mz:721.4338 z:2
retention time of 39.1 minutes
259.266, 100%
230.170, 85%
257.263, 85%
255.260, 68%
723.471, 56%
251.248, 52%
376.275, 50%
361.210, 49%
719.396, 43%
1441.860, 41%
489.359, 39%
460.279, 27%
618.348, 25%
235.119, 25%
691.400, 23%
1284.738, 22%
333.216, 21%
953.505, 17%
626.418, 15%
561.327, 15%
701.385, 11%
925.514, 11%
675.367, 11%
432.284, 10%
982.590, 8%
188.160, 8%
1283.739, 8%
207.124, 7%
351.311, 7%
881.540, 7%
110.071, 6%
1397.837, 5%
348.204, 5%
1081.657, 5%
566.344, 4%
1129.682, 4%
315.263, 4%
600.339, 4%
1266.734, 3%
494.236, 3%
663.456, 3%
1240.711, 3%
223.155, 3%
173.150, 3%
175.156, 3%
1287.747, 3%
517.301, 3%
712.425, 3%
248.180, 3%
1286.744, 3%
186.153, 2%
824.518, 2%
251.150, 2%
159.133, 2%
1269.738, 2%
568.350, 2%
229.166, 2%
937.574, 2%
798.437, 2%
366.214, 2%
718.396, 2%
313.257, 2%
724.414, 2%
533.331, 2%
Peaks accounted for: 110.071: H immonium, 230.170: cleaved tag, 333.216: a1, 348.204: int(PHI), 361.210: b1, 376.275: y1, 432.284: a2, 460.279: b2, 489.359: y2, 533.331: a3, 561.327: b3, 600.339: b4-H2O, 618.348: b4, 626.418: y3, 691.400: a5, 701.385: b5-H2O, 712.425: precursor-H2O 2+, 719.396: b5, 723.471: y4, 798.437: b6-H2O, 824.518: y5, 881.540: y6, 925.514: a7, 953.505: b7, 982.590: y7, 1081.657: y8, 1441.860: precursor
Ranking: {"(+229.16)-MVTGTPHIK(+229.16)": "99%"}
Calculated mass: 1440.8529 Da; Error: +0.1 ppm; Matched intensity: 56%; Bond coverage: 8 of 8; Residues whose order the peaks leave open: none

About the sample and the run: Material from Lathyrus oleraceus subsp. oleraceus was analysed. Recorded for this sample: material: seed protein isolate. Protease used: trypsin. Analysis was carried out on Q Exactive.